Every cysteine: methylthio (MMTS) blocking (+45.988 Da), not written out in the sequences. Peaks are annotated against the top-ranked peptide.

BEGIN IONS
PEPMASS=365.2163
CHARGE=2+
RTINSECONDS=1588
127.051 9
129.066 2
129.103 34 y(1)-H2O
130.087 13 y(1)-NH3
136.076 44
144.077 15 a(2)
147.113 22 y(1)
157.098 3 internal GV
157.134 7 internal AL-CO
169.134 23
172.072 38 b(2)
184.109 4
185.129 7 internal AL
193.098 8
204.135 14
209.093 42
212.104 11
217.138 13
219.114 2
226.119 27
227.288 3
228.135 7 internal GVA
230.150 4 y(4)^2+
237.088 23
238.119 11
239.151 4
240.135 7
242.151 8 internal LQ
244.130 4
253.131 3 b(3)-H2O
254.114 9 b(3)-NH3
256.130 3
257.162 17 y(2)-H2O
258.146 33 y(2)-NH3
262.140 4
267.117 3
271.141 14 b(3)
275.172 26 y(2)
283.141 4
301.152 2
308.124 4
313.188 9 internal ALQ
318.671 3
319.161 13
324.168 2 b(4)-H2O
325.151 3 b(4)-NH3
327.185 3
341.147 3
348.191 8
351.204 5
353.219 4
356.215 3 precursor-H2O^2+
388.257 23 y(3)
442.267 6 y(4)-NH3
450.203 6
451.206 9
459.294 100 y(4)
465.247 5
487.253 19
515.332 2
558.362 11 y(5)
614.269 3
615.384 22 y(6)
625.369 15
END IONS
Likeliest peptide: NGVALQK
Conf.: almost certain
Could also be: none close
Elemental formula: C31H56N10O10
Monoisotopic mass: 728.4181 Da
Intensity explained: 54%
Bond coverage: 6 of 6
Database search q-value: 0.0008

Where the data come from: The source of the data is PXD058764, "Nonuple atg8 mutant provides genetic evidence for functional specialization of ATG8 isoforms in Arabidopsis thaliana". The sample originates from Arabidopsis thaliana. Conditions of this sample: strain: Col-0; material: seedlings, 7-day-old; extract: streptavidin pull-down of biotinylated proteins, on-bead trypsin digest. Proteolysis: trypsin. Fragment spectra were generated by HCD and measured on Orbitrap Exploris 480.